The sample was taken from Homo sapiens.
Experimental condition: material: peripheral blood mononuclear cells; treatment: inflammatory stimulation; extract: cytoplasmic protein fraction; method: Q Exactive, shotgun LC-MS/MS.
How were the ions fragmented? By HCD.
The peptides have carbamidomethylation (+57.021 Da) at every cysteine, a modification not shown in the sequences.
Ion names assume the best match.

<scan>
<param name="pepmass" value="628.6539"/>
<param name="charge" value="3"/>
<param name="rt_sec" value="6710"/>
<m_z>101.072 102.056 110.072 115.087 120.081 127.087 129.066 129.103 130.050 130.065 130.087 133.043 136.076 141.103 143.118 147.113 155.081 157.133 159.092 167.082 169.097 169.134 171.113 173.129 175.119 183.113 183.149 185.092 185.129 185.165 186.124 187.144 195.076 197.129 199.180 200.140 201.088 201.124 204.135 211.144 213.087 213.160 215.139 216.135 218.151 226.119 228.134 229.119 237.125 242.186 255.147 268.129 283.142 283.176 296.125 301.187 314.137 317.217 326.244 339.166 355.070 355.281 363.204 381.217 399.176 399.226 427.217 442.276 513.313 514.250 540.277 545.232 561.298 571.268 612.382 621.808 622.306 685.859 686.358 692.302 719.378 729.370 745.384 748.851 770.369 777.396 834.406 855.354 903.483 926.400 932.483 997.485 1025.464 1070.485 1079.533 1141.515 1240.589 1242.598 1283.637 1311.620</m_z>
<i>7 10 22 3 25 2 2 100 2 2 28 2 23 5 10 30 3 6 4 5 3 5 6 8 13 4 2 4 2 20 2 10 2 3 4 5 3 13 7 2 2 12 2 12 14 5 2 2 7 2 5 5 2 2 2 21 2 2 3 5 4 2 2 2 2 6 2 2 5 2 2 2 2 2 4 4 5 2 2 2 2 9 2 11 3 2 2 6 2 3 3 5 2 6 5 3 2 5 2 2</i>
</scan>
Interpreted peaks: 129.103: y1-H2O, 147.113: y1, 130.087: y1-NH3, 120.081: imm. F, 136.076: imm. Y, 218.151: y2, 201.124: y2-NH3, 748.851: b13^2+, 102.056: imm. E, 729.370: y13^2+, 101.072: imm. Q, 399.226: a4, 622.306: y11^2+ 13C, 200.140: y2-H2O, 1242.598: y11, 1079.533: y10, 185.092: a2, 621.808: y11^2+, 932.483: y9, 514.250: b5, 296.125: b3-H2O, 540.277: y10^2+, 686.358: y12^2+ 13C, 317.217: y3, 685.859: y12^2+, 195.076: b2-H2O, 314.137: b3, 777.396: y14-NH3^2+, 213.087: b2, 427.217: b4
Candidates:
  [-17.0265]-QTTISKYFSERGDAVAK - 0.99
Molecular formula: C83H130N22O28; Calculated mass: 1882.9425 Da; Mass error: -1.4 ppm; Matched intensity: 51%; Cleavages seen: 11 of 16; Protein match: Proteasome activator complex subunit 2 (PSME2, Q9UL46); Position in protein: 161-177; Protein's organism: Homo sapiens; Observed mass: 1882.940 Da; Residues the ladder does not order: Q1-T2, S9-D13